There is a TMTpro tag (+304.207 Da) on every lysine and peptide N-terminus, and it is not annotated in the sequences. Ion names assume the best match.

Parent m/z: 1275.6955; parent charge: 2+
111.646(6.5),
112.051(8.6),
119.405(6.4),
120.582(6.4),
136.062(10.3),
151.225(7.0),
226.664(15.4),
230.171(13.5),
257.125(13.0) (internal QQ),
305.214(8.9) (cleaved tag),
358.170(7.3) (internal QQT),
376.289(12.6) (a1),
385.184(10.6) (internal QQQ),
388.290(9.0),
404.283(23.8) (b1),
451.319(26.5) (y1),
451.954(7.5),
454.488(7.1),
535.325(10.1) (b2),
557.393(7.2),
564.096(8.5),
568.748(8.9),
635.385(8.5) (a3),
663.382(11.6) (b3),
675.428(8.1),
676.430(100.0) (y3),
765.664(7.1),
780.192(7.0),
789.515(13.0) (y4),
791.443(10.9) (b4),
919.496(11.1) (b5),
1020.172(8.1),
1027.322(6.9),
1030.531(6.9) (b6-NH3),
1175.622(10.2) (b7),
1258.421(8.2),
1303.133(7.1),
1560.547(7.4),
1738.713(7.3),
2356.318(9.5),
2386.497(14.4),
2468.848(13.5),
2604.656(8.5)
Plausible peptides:
1) VMQQQQQTTQQQLPQK	99%
Modified residues: only the fixed ones
Molecular formula: C96[13C]14H186N28[15N]4O34S
Mass error: -4.6 ppm
Explained intensity: 55%
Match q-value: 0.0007
Measured neutral mass: 2549.376 Da
Residues the ladder does not order: T8-Q12, P14-Q15

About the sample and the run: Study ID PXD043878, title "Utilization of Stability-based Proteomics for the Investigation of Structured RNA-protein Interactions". organism=Homo sapiens. The sample: strain: LNCaP; material: nuclear lysate. The sample was digested using trypsin. The mass spectrometer used was Orbitrap Exploris 480, with HCD as the fragmentation method.